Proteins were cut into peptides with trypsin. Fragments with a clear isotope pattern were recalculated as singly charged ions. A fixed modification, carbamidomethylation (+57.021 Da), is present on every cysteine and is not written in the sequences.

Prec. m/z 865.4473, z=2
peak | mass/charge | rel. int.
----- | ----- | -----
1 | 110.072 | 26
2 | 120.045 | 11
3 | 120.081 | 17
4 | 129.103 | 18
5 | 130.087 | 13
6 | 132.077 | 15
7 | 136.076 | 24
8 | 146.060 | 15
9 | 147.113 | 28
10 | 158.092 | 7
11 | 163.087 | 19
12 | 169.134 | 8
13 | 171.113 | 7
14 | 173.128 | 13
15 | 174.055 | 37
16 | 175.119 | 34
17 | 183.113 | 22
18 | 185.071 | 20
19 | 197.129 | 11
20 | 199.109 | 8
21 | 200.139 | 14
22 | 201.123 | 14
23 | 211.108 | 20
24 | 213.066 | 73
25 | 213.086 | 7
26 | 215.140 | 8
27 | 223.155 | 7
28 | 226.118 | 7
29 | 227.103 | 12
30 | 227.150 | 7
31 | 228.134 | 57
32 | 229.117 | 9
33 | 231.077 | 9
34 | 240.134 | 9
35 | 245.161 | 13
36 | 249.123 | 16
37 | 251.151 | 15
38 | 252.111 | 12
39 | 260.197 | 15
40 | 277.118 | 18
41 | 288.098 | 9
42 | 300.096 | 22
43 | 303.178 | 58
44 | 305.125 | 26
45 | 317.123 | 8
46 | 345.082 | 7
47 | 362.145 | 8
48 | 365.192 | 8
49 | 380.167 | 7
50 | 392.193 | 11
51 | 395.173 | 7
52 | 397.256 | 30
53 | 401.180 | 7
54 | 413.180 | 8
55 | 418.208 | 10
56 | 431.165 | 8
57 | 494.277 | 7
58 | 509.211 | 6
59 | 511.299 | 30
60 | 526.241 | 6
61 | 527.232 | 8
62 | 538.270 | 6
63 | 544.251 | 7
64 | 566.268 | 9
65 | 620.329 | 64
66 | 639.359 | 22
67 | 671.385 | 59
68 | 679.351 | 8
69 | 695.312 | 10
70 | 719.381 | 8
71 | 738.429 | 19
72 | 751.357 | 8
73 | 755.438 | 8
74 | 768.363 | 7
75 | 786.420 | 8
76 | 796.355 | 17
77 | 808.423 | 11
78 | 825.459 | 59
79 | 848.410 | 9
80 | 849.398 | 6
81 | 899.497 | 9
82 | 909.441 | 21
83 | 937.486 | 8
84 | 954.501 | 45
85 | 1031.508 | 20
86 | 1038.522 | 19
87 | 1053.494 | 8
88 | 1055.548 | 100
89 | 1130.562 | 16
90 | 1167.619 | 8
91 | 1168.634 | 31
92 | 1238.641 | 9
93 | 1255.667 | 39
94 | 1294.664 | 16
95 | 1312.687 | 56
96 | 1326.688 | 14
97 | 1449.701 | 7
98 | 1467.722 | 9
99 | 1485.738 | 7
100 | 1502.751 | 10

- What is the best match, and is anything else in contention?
  INW[+3.9949]GSLTESVQNHIK
Confidence: fairly high

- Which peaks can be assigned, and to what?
  imm. H at 110.072, y(1)-H2O at 129.103, y(1)-NH3 at 130.087, y(1) at 147.113, a(2) at 200.139, b(2)-NH3 at 211.108, b(2) at 228.134, y(2) at 260.197, internal NW[+3.9949]G at 362.145, internal NHI at 365.192, internal QNH at 380.167, y(3) at 397.256, b(3)-NH3 at 401.180, b(3) at 418.208, y(4)-NH3 at 494.277, y(4) at 511.299, b(5)-H2O at 544.251, y(5) at 639.359, y(6) at 738.429, y(7) at 825.459, y(8) at 954.501, y(9)-NH3 at 1038.522, y(9) at 1055.548, y(10) at 1168.634, y(11)-NH3 at 1238.641, y(11) at 1255.667, y(12) at 1312.687, y(13)-NH3 at 1485.738, y(13) at 1502.751

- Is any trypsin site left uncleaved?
  It has none.

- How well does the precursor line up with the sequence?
  The calculated value is m/z 865.4470, and the resulting error is +0.3 ppm.

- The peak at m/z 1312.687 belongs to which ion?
  m/z 1312.687 is y(12): the last 12 residues (GSLTESVQNHIK), charge 1+.

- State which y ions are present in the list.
  y1, y2, y3, y4, y5, y6, y7, y8, y9, y10, y11, y12 and y13.